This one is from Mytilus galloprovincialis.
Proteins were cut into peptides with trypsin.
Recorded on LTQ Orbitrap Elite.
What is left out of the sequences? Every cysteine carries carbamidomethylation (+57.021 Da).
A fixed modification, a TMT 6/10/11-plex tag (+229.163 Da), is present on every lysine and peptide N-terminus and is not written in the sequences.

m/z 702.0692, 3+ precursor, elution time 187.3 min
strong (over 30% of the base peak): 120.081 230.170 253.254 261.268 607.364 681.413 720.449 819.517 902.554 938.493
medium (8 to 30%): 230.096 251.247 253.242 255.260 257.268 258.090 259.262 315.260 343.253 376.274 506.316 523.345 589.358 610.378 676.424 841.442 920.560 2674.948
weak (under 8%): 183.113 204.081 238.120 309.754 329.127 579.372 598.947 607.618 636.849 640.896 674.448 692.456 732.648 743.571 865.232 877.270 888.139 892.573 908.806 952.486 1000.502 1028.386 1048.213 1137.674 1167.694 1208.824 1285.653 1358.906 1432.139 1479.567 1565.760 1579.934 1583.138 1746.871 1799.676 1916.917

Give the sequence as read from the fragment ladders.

The precursor is at m/z 702.0692, its charge is 3+, and its neutral mass is 2103.186 Da.

y series, reading in from the C-terminus, initial value water plus a proton (19.018):
y1 376.274: +357.256 = K(+229.16)
y2 523.345: +147.071 = F
y3 610.378: +87.033 = S
y4 681.413: +71.035 = A
y5 841.442: +160.029 = C(+57.02)
y6 938.493: +97.051 = P
Subtract the last y ion from the whole peptide (MH+): 1165.70 = an unresolved gap

b ladder as read from the N-terminus, with a proton (1.007) as the base:
b1 343.253: +342.246 = L/I with the terminal +229.16
b2 506.316: +163.063 = Y
b3 607.364: +101.048 = T
b4 720.449: +113.085 = L/I
b5 819.517: +99.068 = V
b6 920.560: +101.043 = T

From b 920.560, y 938.493 and the neutral mass: 246.15 = a mass that would fit F + V

Reading, N- to C-terminus: LYTLVT<gap 246.15>PCASFK (unresolved stretches are given as masses). Mass does not tell L from I, so L stands for either.

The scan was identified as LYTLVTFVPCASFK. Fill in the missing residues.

FV accounts for the 246.15 gap (calc. 246.137).
The whole peptide comes to 2103.184 Da, against 2103.186 measured.

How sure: 99%
Ions assigned:
mz,ion
376.274,y(1)
523.345,y(2)
610.378,y(3)
681.413,y(4)
841.442,y(5)
938.493,y(6)
343.253,b(1)
506.316,b(2)
607.364,b(3)
720.449,b(4)
819.517,b(5)
920.560,b(6)
589.358,b(3)-H2O
902.554,b(6)-H2O
315.260,a(1)
579.372,a(3)
692.456,a(4)
892.573,a(6)
230.096,internal PC-CO
258.090,internal PC
329.127,internal PCA
120.081,F immonium
230.170,whole tag